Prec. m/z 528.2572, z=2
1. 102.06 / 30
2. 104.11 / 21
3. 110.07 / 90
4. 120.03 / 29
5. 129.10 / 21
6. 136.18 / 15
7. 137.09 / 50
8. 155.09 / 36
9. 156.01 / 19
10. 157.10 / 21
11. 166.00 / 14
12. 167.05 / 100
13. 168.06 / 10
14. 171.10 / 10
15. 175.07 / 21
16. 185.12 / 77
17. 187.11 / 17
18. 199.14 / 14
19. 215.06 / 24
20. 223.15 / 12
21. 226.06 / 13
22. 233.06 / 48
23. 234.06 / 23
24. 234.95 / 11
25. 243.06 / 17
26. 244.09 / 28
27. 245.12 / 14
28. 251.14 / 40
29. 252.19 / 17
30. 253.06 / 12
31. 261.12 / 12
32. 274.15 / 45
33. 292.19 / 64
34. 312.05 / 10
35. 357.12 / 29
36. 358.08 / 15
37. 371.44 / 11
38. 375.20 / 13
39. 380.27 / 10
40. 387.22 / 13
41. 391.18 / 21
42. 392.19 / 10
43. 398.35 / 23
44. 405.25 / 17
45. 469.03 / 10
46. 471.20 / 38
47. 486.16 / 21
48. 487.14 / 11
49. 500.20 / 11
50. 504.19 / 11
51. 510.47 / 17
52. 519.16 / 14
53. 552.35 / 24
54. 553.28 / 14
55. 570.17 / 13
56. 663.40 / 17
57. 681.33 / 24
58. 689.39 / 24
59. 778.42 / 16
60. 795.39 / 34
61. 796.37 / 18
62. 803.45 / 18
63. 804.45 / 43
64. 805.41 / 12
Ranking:
1. EMNEFIHK(+8) (99%)
Monoisotopic mass: 1054.4997 Da | Mass error: +0.1 ppm | Intensity explained: 44% | Protein: Arginine/serine-rich protein PNISR (PNISR, Q8TF01) | Residues: 454-461 | Taxon: Homo sapiens | Precursor neutral mass: 1054.500 Da | Residues whose order the peaks leave open: E1-M2
Fragment matches: 110.07 (imm. H); 292.19 (y2); 137.09 (y1-H2O); 233.06 (a2); 274.15 (y2-H2O); 155.09 (y1); 795.39 (y6); 102.06 (a1); 120.03 (imm. F); 357.12 (b3-H2O); 552.35 (y4); 681.33 (y5); 398.35 (y6++); 486.16 (b4-H2O); 104.11 (imm. M); 796.37 (y6 iso1); 405.25 (y3); 243.06 (b2-H2O); 519.16 (p-H2O++); 375.20 (b3); 387.22 (y3-H2O); 261.12 (b2); 504.19 (b4)

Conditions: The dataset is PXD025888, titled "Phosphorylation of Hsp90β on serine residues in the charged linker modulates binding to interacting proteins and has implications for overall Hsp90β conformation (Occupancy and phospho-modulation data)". Organism of origin: Homo sapiens. The measurements were made on Orbitrap Fusion. Low-resolution MS/MS; allow 0.5 m/z on fragment masses.